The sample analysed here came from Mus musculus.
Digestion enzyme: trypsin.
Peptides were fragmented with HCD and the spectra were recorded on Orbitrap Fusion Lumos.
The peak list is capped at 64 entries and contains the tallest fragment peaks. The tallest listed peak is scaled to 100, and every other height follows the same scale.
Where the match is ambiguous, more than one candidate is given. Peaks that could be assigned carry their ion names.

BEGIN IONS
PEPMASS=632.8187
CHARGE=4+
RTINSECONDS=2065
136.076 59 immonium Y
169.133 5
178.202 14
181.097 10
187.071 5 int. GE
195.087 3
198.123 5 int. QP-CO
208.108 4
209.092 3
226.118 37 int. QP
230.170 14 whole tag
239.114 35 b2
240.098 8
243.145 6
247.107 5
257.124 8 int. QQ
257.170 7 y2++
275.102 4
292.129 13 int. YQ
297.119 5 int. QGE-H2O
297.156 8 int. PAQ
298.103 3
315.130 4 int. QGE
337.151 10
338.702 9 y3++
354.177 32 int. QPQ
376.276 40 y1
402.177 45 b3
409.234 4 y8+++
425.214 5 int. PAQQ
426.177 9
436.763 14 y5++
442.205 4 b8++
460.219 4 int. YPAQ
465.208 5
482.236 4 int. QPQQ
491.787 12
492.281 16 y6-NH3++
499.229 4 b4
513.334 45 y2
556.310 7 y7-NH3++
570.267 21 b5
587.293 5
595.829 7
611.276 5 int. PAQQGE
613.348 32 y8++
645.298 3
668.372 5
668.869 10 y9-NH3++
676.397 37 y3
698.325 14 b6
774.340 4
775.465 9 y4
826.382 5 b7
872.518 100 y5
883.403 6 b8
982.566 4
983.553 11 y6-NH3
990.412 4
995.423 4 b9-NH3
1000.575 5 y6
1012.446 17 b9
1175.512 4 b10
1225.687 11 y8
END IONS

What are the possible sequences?
  THYPAQQGEYQPQQPVYHK(+229.16) - 0.99